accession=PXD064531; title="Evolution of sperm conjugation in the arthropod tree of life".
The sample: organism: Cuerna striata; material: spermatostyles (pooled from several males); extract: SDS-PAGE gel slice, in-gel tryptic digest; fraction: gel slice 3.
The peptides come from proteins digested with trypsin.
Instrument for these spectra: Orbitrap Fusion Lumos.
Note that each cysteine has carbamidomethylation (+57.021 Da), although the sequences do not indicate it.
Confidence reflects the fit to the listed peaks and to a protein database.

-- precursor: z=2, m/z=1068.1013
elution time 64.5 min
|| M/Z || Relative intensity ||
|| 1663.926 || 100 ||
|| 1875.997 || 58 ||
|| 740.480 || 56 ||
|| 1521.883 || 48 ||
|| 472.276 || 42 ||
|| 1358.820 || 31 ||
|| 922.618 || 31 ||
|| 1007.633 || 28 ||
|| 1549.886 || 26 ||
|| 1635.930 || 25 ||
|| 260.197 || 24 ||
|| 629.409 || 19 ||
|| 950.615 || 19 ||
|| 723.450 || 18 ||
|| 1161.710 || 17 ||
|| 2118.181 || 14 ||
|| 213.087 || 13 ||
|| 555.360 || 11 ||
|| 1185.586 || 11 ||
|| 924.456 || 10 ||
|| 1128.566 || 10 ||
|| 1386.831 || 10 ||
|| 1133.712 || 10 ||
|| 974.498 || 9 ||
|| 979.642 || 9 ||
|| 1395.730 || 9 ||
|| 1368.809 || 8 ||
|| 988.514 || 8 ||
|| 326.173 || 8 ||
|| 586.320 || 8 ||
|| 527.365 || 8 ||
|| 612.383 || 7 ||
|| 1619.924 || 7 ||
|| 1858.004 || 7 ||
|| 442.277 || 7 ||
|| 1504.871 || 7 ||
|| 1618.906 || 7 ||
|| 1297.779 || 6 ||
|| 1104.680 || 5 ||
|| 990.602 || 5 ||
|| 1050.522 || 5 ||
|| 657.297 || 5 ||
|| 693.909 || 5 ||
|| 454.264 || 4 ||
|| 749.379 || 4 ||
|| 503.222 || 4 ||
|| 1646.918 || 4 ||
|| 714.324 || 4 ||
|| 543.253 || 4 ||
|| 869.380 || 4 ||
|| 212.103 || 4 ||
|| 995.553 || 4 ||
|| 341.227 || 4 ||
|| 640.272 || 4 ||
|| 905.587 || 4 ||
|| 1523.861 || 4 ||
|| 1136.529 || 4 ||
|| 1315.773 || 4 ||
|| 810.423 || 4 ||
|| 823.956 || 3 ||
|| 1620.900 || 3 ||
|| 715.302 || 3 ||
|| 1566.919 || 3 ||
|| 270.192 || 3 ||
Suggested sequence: RLATIGKPLGPGPGAYNPDLK
Probability correct: 99%
Close rivals: none
Modified residues: none | Theoretical neutral mass: 2134.1899 Da | Mass error: -0.9 ppm | Cleavages seen: 15 of 20 | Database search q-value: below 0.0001 | Protein: Uncharacterized protein (g.15500, A0A1B6F098) | Protein positions: 78-98 | Neutral mass: 2134.188 Da | Stretches of unproven order: R1-L2, P8-L9, P13-G14, P18-D19, L20-K21
Identified fragments:
ion	m/z
int(NP)	212.103
int(PD)	213.087
y2	260.197
b2	270.192
int(PDL)	326.173
b3	341.227
b4	442.277
y4-H2O	454.264
y4	472.276
int(PGAYN)	503.222
a5	527.365
int(PGPGAY)	543.253
b5	555.360
y5	586.320
b6	612.383
b15^2	693.909
b7-NH3	723.450
b7	740.480
y6	749.379
b17-NH3^2	823.956
a9	922.618
b9	950.615
y9	974.498
a10	979.642
b10-NH3	990.602
b10	1007.633
b11	1104.680
y11	1128.566
a12	1133.712
b12	1161.710
y12	1185.586
b14-H2O	1297.779
b14	1315.773
a15	1358.820
b15-H2O	1368.809
b15	1386.831
y14	1395.730
a16	1521.883
b16	1549.886
a17	1635.930
b17-NH3	1646.918
b17	1663.926
b19-H2O	1858.004
b19	1875.997